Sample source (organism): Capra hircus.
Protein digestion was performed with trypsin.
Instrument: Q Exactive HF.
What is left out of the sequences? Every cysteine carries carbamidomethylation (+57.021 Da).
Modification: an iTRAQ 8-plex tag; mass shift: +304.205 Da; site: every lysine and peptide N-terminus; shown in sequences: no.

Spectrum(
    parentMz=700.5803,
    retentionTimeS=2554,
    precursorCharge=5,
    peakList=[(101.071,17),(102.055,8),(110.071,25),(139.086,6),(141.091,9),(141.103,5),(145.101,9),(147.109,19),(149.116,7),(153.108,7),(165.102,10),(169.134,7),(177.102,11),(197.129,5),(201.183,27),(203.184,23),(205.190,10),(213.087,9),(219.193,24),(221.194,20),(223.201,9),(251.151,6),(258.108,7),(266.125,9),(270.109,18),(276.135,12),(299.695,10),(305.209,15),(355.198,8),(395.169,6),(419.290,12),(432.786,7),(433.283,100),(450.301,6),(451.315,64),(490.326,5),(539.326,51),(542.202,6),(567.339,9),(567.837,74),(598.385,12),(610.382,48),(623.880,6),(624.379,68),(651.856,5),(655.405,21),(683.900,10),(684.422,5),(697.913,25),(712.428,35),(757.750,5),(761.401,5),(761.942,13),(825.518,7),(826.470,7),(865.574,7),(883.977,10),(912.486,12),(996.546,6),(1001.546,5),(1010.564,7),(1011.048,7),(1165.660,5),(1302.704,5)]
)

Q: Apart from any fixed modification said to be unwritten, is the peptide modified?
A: Yes. What should be reported: oxidation on M18.

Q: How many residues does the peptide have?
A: 23 residues.

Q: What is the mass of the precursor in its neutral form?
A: (m/z − 1.00728) × 5 = 3497.865 Da.

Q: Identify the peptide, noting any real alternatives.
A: QKPDGIFQEDGPVIHQEM[+15.9949]IGGFK (confidence 99%)

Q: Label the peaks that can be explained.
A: b2^2 (433.283), b5^2 (567.837), b6^2 (624.379), y1 (451.315), b4^2 (539.326), y4 (712.428), b7^2 (697.913), Imm-H (110.071), y3 (655.405), internal-PDG (270.109), Imm-Q (101.071), whole tag (305.209), b8^2 (761.942), b11^2 (912.486), y2 (598.385), internal-FQ (276.135), y2^2 (299.695), b10^2 (883.977), internal-PD (213.087), internal-HQ (266.125), Imm-E (102.055), b9^2 (826.470), internal-PV-CO (169.134), internal-QE (258.108), y5 (825.518), b2 (865.574), internal-HQEM[+15.9949] (542.202), internal-IH (251.151), y9-CH4SO (1302.704), b13-H2O^2 (1001.546), internal-PV (197.129)

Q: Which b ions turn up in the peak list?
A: b2, b4, b5, b6, b7, b8, b9, b10 and b11.

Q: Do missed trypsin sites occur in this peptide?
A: No site was missed.